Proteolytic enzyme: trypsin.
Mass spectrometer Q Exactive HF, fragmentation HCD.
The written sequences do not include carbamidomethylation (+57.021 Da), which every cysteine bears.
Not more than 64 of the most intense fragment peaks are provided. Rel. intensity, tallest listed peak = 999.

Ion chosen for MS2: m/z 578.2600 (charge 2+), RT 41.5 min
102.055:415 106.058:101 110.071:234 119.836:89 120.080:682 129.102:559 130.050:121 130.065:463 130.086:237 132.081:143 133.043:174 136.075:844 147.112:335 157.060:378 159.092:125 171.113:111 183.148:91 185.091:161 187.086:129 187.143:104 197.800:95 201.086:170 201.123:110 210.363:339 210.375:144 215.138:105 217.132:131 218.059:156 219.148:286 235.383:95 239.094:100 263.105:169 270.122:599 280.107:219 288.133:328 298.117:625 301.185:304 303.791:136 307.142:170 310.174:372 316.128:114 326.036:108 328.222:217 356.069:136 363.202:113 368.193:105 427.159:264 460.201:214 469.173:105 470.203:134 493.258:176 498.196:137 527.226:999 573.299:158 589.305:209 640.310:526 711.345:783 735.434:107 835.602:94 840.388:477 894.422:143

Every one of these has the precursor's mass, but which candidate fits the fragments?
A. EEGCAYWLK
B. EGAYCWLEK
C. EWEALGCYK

C, sequence EWEALGCYK. Compare the matched b and y ions: 1 for A, 1 for B and 8 for C.

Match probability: 99%
Peak annotations: [(102.055, "a1"), (129.102, "y1-18"), (130.086, "y1-17"), (133.043, "imm. C(cam)"), (136.075, "imm. Y"), (147.112, "y1"), (159.092, "imm. W"), (171.113, "internal LG"), (201.086, "internal EA"), (218.059, "internal GC"), (288.133, "a2"), (298.117, "b2-18"), (310.174, "y2"), (316.128, "b2"), (427.159, "b3-18"), (470.203, "y3"), (498.196, "b4-18"), (527.226, "y4"), (640.310, "y5"), (711.345, "y6"), (840.388, "y7")]